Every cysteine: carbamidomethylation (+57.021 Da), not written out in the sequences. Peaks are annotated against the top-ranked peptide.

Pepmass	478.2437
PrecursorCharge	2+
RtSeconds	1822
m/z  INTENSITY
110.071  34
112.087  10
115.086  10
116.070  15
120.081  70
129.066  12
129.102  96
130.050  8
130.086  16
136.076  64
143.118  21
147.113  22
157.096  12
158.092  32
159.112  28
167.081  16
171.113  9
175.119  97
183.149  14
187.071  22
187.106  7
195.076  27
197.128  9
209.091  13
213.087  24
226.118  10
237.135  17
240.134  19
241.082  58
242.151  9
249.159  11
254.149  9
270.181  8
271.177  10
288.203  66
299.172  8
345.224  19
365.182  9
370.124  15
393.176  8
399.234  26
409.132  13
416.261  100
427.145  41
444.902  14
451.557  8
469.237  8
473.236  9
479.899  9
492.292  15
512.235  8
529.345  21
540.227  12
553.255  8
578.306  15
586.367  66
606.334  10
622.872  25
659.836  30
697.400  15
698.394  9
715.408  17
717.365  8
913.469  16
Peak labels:
y1 +R 175.119
y2 +L 288.203
y3 +Q 416.261
y4 +L 529.345
y5 +G 586.367
y6 +E 715.408
b2 +[Glu->pyro-Glu]-EE 241.082
b3 +E 370.124
b4 +G 427.145
b5 +L 540.227
y1-NH3 158.092
y2-NH3 271.177
y3-NH3 399.234
y6-H2O 697.400
b4-H2O 409.132
a2 213.087
a5 512.235
precursor-H2O++ 469.237
int GL-CO 143.118
int GL 171.113
int EG 187.071
int LQ 242.151
int GLQ 299.172
imm. R-NH3 112.087
Likeliest peptide: [Glu->pyro-Glu]-EEEGLQLR (leaning)

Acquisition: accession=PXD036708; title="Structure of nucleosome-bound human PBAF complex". Taxonomy: Homo sapiens. Sample details: strain: Expi293F; material: purified recombinant PBAF complex bound to acetylated nucleosome; treatment: DSS cross-linking with ADP-BeF3. The enzyme used for digestion was trypsin. Which instrument and fragmentation? Q Exactive and HCD.